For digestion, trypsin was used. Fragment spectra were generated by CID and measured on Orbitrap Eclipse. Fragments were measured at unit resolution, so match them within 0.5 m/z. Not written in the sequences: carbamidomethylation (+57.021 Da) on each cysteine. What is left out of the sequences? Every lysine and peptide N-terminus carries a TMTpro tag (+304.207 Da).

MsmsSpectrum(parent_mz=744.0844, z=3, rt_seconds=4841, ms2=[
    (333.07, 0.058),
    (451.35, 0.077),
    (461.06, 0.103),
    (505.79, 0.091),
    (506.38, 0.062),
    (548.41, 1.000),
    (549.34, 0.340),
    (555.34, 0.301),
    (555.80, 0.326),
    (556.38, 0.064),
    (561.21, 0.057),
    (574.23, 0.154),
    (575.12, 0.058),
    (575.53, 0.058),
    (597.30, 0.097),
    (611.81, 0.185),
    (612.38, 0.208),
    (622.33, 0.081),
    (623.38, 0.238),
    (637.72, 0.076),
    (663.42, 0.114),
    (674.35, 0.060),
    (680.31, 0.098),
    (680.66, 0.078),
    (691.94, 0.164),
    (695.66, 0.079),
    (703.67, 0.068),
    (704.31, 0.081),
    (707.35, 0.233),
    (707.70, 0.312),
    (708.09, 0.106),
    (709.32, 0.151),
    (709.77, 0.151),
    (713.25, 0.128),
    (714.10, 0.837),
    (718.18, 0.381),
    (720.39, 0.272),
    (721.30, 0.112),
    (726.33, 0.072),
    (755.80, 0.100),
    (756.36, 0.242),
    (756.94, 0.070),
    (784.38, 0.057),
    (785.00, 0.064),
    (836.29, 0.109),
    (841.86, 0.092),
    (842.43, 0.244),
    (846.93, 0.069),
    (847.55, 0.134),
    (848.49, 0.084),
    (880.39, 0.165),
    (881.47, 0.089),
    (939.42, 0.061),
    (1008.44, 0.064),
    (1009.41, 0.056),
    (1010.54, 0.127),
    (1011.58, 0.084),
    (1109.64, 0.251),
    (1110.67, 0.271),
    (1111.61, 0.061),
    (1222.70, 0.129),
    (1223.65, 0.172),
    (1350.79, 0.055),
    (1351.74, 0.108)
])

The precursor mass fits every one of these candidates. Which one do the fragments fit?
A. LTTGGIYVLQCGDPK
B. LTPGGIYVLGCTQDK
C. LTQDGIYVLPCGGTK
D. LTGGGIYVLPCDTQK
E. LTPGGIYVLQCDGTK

A, namely LTTGGIYVLQCGDPK. b and y ions with a match: 13 for A, 3 for B, 1 for C, 3 for D and 3 for E.

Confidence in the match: 99%
Peaks accounted for:
ion	m/z
y2	548.41
y2 M+1	549.34
b8^2	555.80
y4	720.39
b8	1109.64
b13^2	842.43
b11^2	756.36
b9^2	611.81
y5	880.39
b6	847.55
b9	1222.70
b7	1010.54
y3	663.42
y4 M+1	721.30
b7^2	505.79
y5 M+1	881.47
b6 M+1	848.49
b7 M+1	1011.58
y1	451.35
y6	1008.44
b12^2	784.38
y7^2	561.21
b10	1350.79